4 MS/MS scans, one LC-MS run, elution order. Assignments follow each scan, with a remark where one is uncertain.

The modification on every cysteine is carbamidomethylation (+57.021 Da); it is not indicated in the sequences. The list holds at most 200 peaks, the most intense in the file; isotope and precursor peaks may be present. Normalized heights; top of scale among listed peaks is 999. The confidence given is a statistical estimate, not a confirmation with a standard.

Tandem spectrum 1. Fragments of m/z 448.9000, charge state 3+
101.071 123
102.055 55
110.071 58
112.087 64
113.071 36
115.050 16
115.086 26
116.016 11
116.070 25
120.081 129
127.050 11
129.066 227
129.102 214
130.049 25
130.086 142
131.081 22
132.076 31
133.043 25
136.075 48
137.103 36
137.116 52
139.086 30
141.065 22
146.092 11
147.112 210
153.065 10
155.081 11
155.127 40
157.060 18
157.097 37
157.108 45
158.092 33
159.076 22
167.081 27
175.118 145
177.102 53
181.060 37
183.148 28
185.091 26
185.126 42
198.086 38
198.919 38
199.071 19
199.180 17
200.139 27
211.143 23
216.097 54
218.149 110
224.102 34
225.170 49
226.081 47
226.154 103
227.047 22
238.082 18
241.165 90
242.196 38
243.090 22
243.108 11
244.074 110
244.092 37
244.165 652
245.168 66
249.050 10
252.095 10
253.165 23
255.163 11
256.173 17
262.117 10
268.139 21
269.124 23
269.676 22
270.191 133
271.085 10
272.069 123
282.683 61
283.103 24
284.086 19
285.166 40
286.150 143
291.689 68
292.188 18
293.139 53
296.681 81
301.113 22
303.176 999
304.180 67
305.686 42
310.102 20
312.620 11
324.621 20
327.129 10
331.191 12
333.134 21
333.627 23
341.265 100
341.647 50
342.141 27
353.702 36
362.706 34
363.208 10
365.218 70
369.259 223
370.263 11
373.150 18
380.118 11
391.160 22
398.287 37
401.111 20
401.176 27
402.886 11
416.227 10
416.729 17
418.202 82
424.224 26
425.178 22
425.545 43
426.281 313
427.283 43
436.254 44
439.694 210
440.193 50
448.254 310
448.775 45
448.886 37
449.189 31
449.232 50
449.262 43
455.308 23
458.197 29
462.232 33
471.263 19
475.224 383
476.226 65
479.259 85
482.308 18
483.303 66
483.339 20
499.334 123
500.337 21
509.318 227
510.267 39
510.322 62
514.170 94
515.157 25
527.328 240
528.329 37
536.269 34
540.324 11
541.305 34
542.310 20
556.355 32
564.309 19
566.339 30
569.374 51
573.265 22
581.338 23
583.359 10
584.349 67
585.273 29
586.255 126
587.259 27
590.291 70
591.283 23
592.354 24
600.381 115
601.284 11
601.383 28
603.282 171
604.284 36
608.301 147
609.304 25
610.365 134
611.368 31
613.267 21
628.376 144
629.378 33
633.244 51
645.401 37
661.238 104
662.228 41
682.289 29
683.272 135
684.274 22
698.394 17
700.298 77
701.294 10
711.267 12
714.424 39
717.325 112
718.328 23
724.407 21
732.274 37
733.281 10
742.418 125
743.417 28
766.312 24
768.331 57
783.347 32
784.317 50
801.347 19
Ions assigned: 101.071 = Q immonium, 112.087 = R-17 immonium, 129.102 = internal VG-28, 131.081 = internal GT-28, 141.065 = internal GT-18, 157.097 = internal VG, 157.108 = y1-18, 158.092 = y1-17, 159.076 = internal GT, 175.118 = y1, 198.086 = internal TN-18, 216.097 = internal TN, 242.196 = a2, 243.108 = internal NQ, 244.092 = internal DQ, 253.165 = b2-17, 255.163 = b5-18^2, 270.191 = b2, 285.166 = y2-18, 286.150 = y2-17, 293.139 = y5-18^2, 301.113 = internal QGD, 303.176 = y2, 304.180 = y2 iso1, 305.686 = b6-18^2, 341.265 = a3, 362.706 = b7-18^2, 363.208 = b7-18^2 iso1, 369.259 = b3, 370.263 = b3 iso1, 398.287 = a4, 401.176 = y3-17, 418.202 = y3, 426.281 = b4, 427.283 = b4 iso1, 458.197 = y4-17, 475.224 = y4, 476.226 = y4 iso1, 499.334 = a5, 500.337 = a5 iso1, 509.318 = b5-18, 510.322 = b5-18 iso1, 527.328 = b5, 528.329 = b5 iso1, 585.273 = y5-18, 586.255 = y5-17, 587.259 = y5-17 iso1, 600.381 = a6, 601.383 = a6 iso1, 603.282 = y5, 604.284 = y5 iso1, 610.365 = b6-18, 611.368 = b6-18 iso1, 628.376 = b6, 629.378 = b6 iso1, 700.298 = y6-17, 714.424 = a7, 717.325 = y6, 718.328 = y6 iso1, 724.407 = b7-18, 742.418 = b7, 743.417 = b7 iso1, 801.347 = y7-17
Peptide: RLVGTTNQGDQR (0.90)

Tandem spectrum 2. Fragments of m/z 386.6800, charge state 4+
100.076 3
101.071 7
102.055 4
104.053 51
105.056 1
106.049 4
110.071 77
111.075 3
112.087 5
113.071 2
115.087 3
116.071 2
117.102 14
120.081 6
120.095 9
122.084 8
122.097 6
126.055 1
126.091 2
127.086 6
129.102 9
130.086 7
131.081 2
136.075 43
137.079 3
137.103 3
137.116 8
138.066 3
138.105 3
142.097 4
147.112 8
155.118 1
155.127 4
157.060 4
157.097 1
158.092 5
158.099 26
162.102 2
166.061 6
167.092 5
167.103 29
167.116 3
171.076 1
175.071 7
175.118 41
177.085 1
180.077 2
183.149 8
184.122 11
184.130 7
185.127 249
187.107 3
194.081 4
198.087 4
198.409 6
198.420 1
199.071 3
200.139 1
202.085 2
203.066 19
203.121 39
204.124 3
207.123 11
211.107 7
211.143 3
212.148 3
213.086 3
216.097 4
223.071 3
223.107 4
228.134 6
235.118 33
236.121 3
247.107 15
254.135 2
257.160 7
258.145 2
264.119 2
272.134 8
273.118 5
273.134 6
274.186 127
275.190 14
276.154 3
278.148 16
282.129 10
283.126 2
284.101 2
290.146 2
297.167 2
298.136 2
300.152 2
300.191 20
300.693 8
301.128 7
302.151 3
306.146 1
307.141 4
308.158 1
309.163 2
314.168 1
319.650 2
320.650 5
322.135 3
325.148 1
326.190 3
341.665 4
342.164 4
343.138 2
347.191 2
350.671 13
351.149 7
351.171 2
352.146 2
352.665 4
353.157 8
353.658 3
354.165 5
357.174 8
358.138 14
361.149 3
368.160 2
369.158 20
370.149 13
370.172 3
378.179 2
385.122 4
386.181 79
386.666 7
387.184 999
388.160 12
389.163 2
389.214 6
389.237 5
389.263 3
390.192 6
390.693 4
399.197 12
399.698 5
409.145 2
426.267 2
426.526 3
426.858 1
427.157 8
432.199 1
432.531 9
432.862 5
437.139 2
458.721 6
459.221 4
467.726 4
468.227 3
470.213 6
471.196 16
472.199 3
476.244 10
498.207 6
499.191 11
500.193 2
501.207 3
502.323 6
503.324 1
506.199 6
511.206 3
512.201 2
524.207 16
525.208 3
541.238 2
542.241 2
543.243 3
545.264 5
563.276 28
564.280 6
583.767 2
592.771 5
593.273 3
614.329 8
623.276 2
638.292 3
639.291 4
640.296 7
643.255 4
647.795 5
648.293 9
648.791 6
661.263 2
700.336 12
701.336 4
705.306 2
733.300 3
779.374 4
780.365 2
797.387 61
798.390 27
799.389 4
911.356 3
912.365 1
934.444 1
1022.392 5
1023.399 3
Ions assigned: 101.071 = Q immonium, 104.053 = M immonium, 105.056 = M immonium iso1, 110.071 = H immonium, 111.075 = H immonium iso1, 112.087 = R-17 immonium, 136.075 = Y immonium, 137.079 = Y immonium iso1, 157.060 = internal SS-18, 158.092 = y1-17, 175.071 = internal SS, 175.118 = y1, 198.087 = internal QS-18, 200.139 = internal VQ-28, 203.066 = internal SD, 203.121 = a2, 204.124 = a2 iso1, 207.123 = internal HP-28, 216.097 = internal QS, 228.134 = internal VQ, 235.118 = internal HP, 236.121 = internal HP iso1, 257.160 = y2-17, 273.134 = y5-18^2, 274.186 = y2, 275.190 = y2 iso1, 301.128 = internal YH, 341.665 = y6-18^2, 342.164 = y6-18^2 iso1, 350.671 = y6^2, 351.171 = y6^2 iso1, 370.149 = internal SYH-18, 388.160 = internal SYH, 389.163 = internal SSDV, 389.214 = y3, 390.192 = y7-18^2, 390.693 = y7-18^2 iso1, 399.197 = y7^2, 399.698 = y7^2 iso1, 427.157 = internal HSSD, 458.721 = y8-18^2, 459.221 = y8-18^2 iso1, 467.726 = y8^2, 468.227 = y8^2 iso1, 476.244 = y4, 524.207 = internal PHSSD, 525.208 = internal PHSSD iso1, 545.264 = y5-18, 563.276 = y5, 564.280 = y5 iso1, 583.767 = y10-18^2, 592.771 = y10^2, 593.273 = y10^2 iso1, 623.276 = internal PHSSDV, 647.795 = y11-18^2, 648.293 = y11-17^2, 648.791 = y11-17^2 iso1, 700.336 = y6, 701.336 = y6 iso1, 779.374 = y7-18, 780.365 = y7-17, 797.387 = y7, 798.390 = y7 iso1, 799.389 = y7 iso2, 934.444 = y8
Peptide: MVQSYHPHSSDVR as its M+1 isotope (0.45); alternatively MVQ[+0.9840]SYHPHSSDVR (0.40)

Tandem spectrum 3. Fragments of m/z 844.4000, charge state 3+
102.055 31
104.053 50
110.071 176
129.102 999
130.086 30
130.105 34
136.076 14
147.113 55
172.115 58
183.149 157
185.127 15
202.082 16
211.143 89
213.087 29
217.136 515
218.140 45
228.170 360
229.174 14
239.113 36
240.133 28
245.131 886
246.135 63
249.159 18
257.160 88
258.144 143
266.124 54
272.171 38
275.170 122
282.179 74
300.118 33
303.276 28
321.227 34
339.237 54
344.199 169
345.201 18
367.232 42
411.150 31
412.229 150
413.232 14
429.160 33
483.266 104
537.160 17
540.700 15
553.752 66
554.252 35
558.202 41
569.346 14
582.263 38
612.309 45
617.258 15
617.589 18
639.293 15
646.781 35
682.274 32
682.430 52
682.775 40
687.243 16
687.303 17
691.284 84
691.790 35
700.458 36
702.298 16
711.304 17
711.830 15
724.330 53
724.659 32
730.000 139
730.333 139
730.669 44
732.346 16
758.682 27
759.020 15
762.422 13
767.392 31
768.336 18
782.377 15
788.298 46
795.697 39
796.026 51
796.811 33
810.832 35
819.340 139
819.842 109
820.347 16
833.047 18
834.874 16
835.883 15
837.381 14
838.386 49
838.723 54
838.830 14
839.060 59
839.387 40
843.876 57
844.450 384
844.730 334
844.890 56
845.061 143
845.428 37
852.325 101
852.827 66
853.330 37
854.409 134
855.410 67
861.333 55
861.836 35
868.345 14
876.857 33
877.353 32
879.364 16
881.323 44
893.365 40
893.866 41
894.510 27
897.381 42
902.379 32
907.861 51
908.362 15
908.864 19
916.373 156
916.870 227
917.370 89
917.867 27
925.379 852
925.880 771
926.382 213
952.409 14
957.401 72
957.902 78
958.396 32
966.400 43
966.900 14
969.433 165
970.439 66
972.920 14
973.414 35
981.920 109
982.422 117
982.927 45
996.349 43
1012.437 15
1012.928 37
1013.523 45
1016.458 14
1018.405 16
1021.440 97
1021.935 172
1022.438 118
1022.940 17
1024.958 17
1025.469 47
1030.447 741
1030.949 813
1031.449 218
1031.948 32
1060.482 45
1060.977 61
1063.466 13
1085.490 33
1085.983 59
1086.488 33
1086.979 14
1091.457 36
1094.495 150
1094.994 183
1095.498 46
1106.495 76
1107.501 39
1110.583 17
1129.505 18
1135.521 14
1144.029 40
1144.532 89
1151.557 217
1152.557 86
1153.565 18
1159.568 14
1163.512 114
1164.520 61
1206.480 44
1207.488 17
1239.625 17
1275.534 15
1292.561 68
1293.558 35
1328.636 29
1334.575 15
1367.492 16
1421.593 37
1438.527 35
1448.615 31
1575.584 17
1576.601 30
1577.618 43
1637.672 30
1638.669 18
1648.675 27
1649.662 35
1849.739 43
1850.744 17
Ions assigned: 102.055 = E immonium, 104.053 = M immonium, 110.071 = H immonium, 129.102 = y1-18, 130.086 = y1-17, 130.105 = y1-18 iso1, 147.113 = y1, 183.149 = internal PL-28, 211.143 = internal PL, 213.087 = internal PD, 217.136 = a2, 218.140 = a2 iso1, 228.170 = internal VK, 229.174 = internal VK iso1, 245.131 = b2, 246.135 = b2 iso1, 257.160 = y2-18, 258.144 = y2-17, 266.124 = internal HQ, 275.170 = y2, 300.118 = internal PDS, 339.237 = internal KPL, 344.199 = b3, 345.201 = b3 iso1, 412.229 = y3, 413.232 = y3 iso1, 429.160 = internal PDSE, 483.266 = y4, 553.752 = y9^2, 554.252 = y9^2 iso1, 558.202 = internal PDSEE, 569.346 = b5, 582.263 = y10^2, 612.309 = y5, 639.293 = internal PLPDSE, 646.781 = y11^2, 682.430 = b6, 687.243 = internal PDSEEE, 702.298 = y12-18^2, 711.304 = y12^2, 730.000 = y19^3, 730.333 = y19^3 iso1, 730.669 = y19^3 iso2, 810.832 = y14-17^2, 819.340 = y14^2, 819.842 = y14^2 iso1, 820.347 = y14^2 iso2, 837.381 = y7-17, 838.386 = p-18^3, 838.723 = p-18^3 iso1, 839.060 = p-18^3 iso2, 839.387 = p-18^3 iso3, 854.409 = y7, 855.410 = y7 iso1, 868.345 = y15-17^2, 876.857 = y15^2, 877.353 = y15^2 iso1, 894.510 = b8, 916.373 = y16-18^2, 916.870 = y16-17^2, 917.370 = y16-17^2 iso1, 917.867 = y16-17^2 iso2, 925.379 = y16^2, 925.880 = y16^2 iso1, 926.382 = y16^2 iso2, 952.409 = y8-17, 969.433 = y8, 970.439 = y8 iso1, 972.920 = y17-18^2, 973.414 = y17-17^2, 981.920 = y17^2, 982.422 = y17^2 iso1, 982.927 = y17^2 iso2, 1016.458 = b18-17^2, 1021.440 = y18-18^2, 1021.935 = y18-17^2, 1022.438 = y18-17^2 iso1, 1022.940 = y18-17^2 iso2, 1024.958 = b18^2, 1030.447 = y18^2, 1030.949 = y18^2 iso1, 1031.449 = y18^2 iso2, 1031.948 = y18^2 iso3, 1060.482 = b19^2, 1060.977 = b19^2 iso1, 1085.490 = y19-18^2, 1085.983 = y19-17^2, 1086.488 = y19-17^2 iso1, 1094.495 = y19^2, 1094.994 = y19^2 iso1, 1095.498 = y19^2 iso2, 1106.495 = y9, 1107.501 = y9 iso1, 1110.583 = b10, 1135.521 = y20-17^2, 1144.029 = y20^2, 1144.532 = y20^2 iso1, 1163.512 = y10, 1164.520 = y10 iso1, 1239.625 = b11, 1275.534 = y11-17, 1292.561 = y11, 1293.558 = y11 iso1, 1421.593 = y12, 1637.672 = y14, 1638.669 = y14 iso1, 1849.739 = y16, 1850.744 = y16 iso1
Peptide: MLVKPLPDSEEEGHDNQEAHQK (0.99)

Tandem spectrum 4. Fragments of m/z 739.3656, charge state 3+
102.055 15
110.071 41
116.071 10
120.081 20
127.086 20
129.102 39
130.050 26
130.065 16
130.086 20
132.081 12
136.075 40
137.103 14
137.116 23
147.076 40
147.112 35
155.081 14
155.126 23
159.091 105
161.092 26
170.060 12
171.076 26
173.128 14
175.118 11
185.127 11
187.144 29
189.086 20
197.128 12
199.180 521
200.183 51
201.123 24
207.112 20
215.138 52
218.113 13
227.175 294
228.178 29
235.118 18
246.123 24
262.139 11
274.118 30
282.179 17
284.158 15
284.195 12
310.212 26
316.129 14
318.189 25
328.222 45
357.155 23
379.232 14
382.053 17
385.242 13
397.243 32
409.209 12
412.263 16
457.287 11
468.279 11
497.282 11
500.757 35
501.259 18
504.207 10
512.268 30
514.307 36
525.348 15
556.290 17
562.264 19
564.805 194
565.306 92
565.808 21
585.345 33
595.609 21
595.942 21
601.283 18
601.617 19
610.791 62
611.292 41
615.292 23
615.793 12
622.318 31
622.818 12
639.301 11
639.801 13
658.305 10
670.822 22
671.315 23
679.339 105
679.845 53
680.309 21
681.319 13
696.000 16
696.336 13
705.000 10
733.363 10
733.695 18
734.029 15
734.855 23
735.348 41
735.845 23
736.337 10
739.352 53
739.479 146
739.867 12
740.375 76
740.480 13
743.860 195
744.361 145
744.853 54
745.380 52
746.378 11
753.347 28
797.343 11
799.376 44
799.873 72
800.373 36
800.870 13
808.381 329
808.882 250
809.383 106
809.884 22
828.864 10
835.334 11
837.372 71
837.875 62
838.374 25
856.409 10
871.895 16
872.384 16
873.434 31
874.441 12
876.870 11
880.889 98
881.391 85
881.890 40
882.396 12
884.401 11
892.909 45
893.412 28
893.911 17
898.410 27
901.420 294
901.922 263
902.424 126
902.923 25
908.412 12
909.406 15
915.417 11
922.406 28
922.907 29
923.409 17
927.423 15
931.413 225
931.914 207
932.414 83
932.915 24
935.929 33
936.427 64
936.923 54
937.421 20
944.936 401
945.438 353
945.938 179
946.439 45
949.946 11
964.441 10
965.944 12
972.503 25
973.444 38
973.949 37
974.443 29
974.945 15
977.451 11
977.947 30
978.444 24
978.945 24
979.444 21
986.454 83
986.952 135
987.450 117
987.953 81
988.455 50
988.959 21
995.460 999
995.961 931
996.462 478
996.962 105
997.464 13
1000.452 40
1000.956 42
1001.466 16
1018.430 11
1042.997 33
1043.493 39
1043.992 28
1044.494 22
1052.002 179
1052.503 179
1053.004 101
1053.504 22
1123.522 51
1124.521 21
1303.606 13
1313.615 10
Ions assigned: 102.055 = E immonium, 127.086 = internal GP-28, 129.102 = y1-18, 130.086 = y1-17, 147.112 = y1, 155.081 = internal GP, 159.091 = W immonium, 161.092 = internal TS-28, 171.076 = internal TS-18, 187.144 = internal LT-28, 189.086 = internal TS, 197.128 = internal LT-18, 199.180 = a2, 200.183 = a2 iso1, 215.138 = internal LT, 227.175 = b2, 228.178 = b2 iso1, 246.123 = internal SW-28, 274.118 = internal SW, 310.212 = b3-18, 316.129 = internal WE, 328.222 = b3, 397.243 = b4-18, 457.287 = y4, 497.282 = y5-17, 504.207 = internal TSWE, 514.307 = y5, 556.290 = y10-17^2, 564.805 = y10^2, 565.306 = y10^2 iso1, 565.808 = y10^2 iso2, 585.345 = y6, 622.318 = y11^2, 622.818 = y11^2 iso1, 670.822 = y12-17^2, 679.339 = y12^2, 679.845 = y12^2 iso1, 733.363 = p-18^3, 733.695 = p-17^3, 734.029 = p-17^3 iso1, 734.855 = y13-18^2, 735.348 = y13-17^2, 735.845 = y13-17^2 iso1, 743.860 = y13^2, 744.361 = y13^2 iso1, 745.380 = y7, 746.378 = y7 iso1, 799.376 = y14-18^2, 799.873 = y14-17^2, 800.373 = y14-17^2 iso1, 800.870 = y14-17^2 iso2, 808.381 = y14^2, 808.882 = y14^2 iso1, 809.383 = y14^2 iso2, 809.884 = y14^2 iso3, 856.409 = y8-17, 871.895 = b15-17^2, 873.434 = y8, 874.441 = y8 iso1, 892.909 = y15-17^2, 893.412 = y15-17^2 iso1, 893.911 = y15-17^2 iso2, 901.420 = y15^2, 901.922 = y15^2 iso1, 902.424 = y15^2 iso2, 902.923 = y15^2 iso3, 935.929 = y16-18^2, 936.427 = y16-17^2, 936.923 = y16-17^2 iso1, 937.421 = y16-17^2 iso2, 944.936 = y16^2, 945.438 = y16^2 iso1, 945.938 = y16^2 iso2, 946.439 = y16^2 iso3, 972.503 = y9, 986.454 = y17-18^2, 986.952 = y17-17^2, 987.450 = y17-17^2 iso1, 987.953 = y17-17^2 iso2, 988.455 = y17-17^2 iso3, 995.460 = y17^2, 995.961 = y17^2 iso1, 996.462 = y17^2 iso2, 996.962 = y17^2 iso3, 1042.997 = y18-18^2, 1043.493 = y18-18^2 iso1, 1043.992 = y18-18^2 iso2, 1044.494 = y18-18^2 iso3, 1052.002 = y18^2, 1052.503 = y18^2 iso1, 1053.004 = y18^2 iso2, 1053.504 = y18^2 iso3
Peptide: ILTSWEENDRVQCAGGPRK (0.99)

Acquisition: Species of origin: Homo sapiens. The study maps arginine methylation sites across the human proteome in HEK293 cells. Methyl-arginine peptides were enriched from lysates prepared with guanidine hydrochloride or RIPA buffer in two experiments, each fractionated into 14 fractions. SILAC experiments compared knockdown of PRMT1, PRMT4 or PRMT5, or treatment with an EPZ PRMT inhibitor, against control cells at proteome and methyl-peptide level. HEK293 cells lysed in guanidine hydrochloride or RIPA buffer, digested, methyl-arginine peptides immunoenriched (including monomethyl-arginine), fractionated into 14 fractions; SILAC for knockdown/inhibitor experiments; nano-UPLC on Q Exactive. Sample conditions: strain: HEK293; material: cells; extract: total proteome; method: SILAC labelling; fraction: 07. Protease for the digest: trypsin. Fragmented by HCD.